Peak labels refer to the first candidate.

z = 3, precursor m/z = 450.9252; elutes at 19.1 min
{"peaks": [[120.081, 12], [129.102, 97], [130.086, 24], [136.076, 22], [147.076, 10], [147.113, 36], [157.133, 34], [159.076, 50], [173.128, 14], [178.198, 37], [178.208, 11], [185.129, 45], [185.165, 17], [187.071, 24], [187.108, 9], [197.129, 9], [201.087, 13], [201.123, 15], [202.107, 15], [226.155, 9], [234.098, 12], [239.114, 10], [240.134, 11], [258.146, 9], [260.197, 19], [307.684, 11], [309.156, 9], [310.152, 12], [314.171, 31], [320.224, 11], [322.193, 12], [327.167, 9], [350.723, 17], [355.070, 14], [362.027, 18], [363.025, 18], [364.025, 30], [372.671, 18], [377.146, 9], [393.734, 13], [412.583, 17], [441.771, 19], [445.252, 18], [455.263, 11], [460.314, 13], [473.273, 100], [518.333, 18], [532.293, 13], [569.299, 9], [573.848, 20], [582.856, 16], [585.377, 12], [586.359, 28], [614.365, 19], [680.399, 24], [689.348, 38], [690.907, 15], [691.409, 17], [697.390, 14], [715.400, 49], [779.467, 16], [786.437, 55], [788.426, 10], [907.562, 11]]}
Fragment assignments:
mz,ion
129.10,y1-H2O
130.09,y1-NH3
136.08,Imm-Y
147.11,y1
159.08,a2
187.07,b2
260.20,y2
412.58,y11+++
445.25,precursor-NH3+++
460.31,y4
518.33,y9++
573.85,y10-H2O++
582.86,y10++
680.40,y6
779.47,y7
907.56,y8
Rank 1: DAEKKVGYTVLK
Certainty: very high, 99%
Mods: none; Monoisotopic mass: 1349.7555 Da; Mass error: -1.3 ppm; Share of listed intensity explained: 31%; Cleavages seen: 9 of 11; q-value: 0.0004; Protein match: Bet v I/Major latex protein domain-containing protein (LOC112284867, A0A7I4E8Q7); Protein positions: 221-232; Order not fixed by the main ion series: G7-Y8, T9-V10

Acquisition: The sample material stems from Physcomitrium patens. The workflow contained no protease digestion step. Spectra were acquired by HCD fragmentation; the instrument was Q Exactive HF.